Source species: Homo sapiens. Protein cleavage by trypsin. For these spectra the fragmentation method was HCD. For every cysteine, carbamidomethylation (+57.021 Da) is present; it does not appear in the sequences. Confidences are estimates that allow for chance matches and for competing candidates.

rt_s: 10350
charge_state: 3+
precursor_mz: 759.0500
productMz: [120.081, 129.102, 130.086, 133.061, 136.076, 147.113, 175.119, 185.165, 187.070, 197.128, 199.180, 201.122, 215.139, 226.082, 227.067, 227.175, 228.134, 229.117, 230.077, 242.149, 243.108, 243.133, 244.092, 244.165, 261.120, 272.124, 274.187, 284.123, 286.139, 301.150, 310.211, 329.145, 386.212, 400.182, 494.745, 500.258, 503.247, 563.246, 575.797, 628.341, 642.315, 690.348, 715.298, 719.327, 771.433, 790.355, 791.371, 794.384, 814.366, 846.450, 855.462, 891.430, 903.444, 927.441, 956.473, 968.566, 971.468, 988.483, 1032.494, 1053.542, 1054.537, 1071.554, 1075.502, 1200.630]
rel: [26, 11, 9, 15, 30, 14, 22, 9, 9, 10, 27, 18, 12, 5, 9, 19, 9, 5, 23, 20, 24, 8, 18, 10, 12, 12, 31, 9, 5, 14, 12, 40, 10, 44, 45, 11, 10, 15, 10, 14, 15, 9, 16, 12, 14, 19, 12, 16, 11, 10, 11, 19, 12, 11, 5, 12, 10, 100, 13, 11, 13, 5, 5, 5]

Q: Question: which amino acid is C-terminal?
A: R, that is, arginine.

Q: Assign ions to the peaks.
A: Imm-Y = 136.076 | y1 = 175.119 | int(VP) = 197.128 | int(EV-28) = 201.122 | int(QV) = 228.134 | int(EV) = 229.117 | b2 = 230.077 | int(QD) = 244.092 | y2 = 274.187 | int(IDG) = 286.139 | a3 = 301.150 | int(LVP) = 310.211 | b3 = 329.145 | b4 = 400.182 | y9^2 = 494.745 | b5 = 563.246 | y7 = 794.384 | y8 = 891.430 | y9 = 988.483 | b10 = 1075.502 | y11 = 1200.630

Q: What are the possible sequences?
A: [Carbamyl]-GEVAYIDGQVLVPPGYGQDVR (confidence 0.99)

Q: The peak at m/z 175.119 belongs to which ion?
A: m/z 175.119 is identified as y1, representing the last residue (R), charge 1+.

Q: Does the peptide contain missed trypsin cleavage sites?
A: Count: 0.

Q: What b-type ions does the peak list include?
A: b2, b3, b4, b5 and b10.